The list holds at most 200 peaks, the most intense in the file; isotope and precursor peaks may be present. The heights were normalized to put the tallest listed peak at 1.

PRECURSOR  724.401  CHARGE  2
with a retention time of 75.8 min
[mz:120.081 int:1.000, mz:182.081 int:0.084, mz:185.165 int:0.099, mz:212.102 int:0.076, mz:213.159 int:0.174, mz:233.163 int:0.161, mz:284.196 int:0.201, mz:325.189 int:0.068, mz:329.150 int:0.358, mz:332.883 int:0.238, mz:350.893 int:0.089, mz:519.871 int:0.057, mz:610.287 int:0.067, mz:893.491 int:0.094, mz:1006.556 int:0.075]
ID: VLAIGNNPNILFY
How sure: near certain
Competing matches: none in contention
Mods: none | Elemental formula: C69H106N16O18 | Share of listed intensity explained: 78% | Backbone bonds with an ion: 6 of 12 | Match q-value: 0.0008 | Source protein: Styryl dye vacuolar localization protein 3 (SVL3, Q03088) | Residues: 8-20 | Cleavage: one end was not made by the enzyme
Annotation:
- imm. F, 120.081
- y_1, 182.081
- a_2, 185.165
- internal NP, 212.102
- b_2, 213.159
- b_3, 284.196
- internal PNI, 325.189
- y_2, 329.150
- b_9, 893.491
- b_10, 1006.556

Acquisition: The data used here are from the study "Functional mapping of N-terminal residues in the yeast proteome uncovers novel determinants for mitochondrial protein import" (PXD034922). The sample material stems from Saccharomyces cerevisiae. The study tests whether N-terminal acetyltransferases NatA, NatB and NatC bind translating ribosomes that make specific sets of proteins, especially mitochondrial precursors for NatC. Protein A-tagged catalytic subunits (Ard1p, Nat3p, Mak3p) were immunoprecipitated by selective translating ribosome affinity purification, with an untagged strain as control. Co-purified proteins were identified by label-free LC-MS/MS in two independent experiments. The sample: strain: BY4741; material: cells; genotype: ARD1-protein A tagged; treatment: bait Ard1p (NatA); extract: IgG affinity purification of translating ribosomes (sel-TRAP). Digestion protease: trypsin. Measured on Q Exactive (HCD).